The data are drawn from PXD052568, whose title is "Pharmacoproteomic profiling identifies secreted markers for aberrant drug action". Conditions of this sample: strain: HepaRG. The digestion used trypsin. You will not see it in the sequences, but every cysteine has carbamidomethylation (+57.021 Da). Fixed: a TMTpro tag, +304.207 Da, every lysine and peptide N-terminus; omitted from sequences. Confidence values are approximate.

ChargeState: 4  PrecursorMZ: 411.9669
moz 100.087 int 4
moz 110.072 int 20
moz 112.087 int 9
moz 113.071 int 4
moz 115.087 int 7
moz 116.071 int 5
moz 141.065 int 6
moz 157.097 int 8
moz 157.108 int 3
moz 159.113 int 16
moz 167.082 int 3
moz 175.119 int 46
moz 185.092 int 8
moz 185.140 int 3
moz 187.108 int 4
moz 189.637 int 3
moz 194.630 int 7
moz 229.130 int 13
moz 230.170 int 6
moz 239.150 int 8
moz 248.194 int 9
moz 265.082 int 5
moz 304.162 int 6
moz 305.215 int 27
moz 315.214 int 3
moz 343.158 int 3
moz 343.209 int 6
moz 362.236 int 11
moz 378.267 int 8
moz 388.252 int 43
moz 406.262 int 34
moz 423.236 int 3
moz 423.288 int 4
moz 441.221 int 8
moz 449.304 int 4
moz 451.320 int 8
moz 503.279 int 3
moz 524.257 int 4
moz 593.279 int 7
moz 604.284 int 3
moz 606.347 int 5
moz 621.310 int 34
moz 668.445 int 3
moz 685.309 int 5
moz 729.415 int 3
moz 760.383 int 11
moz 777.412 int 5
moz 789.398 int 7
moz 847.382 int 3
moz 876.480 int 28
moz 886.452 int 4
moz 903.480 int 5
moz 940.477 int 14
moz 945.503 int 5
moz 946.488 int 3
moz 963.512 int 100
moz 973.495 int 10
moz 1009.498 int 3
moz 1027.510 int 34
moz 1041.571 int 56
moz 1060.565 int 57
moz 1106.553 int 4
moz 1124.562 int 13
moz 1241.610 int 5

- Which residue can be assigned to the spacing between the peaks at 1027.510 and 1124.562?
  A gap of 97.052 fits proline (P), residue mass 97.053.

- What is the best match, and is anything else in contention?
  TDPSVRPM(ox)HER (0.99)

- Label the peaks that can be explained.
  * 175.119 = y1
* 304.162 = y2
* 441.221 = y3
* 685.309 = y5
* 343.158 = y5^2
* 940.477 = y7
* 1027.510 = y8
* 1124.562 = y9
* 406.262 = b1
* 157.108 = y1-H2O
* 524.257 = y4-CH4SO
* 621.310 = y5-CH4SO
* 777.412 = y6-CH4SO
* 876.480 = y7-CH4SO
* 963.512 = y8-CH4SO
* 1009.498 = y8-H2O
* 1060.565 = y9-CH4SO
* 1106.553 = y9-H2O
* 503.279 = b2-H2O
* 378.267 = a1
* 343.209 = int SVR
* 110.072 = H immonium
* 112.087 = R-NH3 immonium
* 305.215 = cleaved tag

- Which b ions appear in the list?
  b1.